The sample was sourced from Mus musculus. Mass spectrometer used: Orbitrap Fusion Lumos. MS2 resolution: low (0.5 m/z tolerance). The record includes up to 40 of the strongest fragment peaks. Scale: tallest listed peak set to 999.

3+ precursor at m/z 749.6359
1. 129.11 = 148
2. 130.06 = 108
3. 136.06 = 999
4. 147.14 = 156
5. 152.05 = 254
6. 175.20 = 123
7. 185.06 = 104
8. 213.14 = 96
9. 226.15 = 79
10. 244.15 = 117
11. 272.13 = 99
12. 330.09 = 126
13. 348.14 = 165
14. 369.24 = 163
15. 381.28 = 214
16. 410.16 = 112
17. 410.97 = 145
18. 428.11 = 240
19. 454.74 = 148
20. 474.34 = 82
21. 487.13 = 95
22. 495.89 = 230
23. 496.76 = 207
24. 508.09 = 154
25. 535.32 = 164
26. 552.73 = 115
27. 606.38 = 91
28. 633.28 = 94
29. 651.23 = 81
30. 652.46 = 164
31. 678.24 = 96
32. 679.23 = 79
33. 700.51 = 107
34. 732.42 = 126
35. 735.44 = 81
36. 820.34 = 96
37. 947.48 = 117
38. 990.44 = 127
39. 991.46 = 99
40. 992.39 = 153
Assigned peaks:
m/z 175.20: y1
m/z 272.13: y2
m/z 369.24: y3
m/z 381.28: b7(2+)
m/z 454.74: b8(2+)
m/z 535.32: y5-H3PO4
m/z 606.38: y6-H3PO4
m/z 947.48: y9-H3PO4
m/z 474.34: y9-H3PO4(2+)
m/z 552.73: b10-H3PO4(2+)
m/z 633.28: y5 or b6
ID: DEHGGHQFLT(+79.97)PDEAPS(+79.97)PPR
Estimated confidence: confident
Order not shown by the fragments: D1-Q7, L9-S16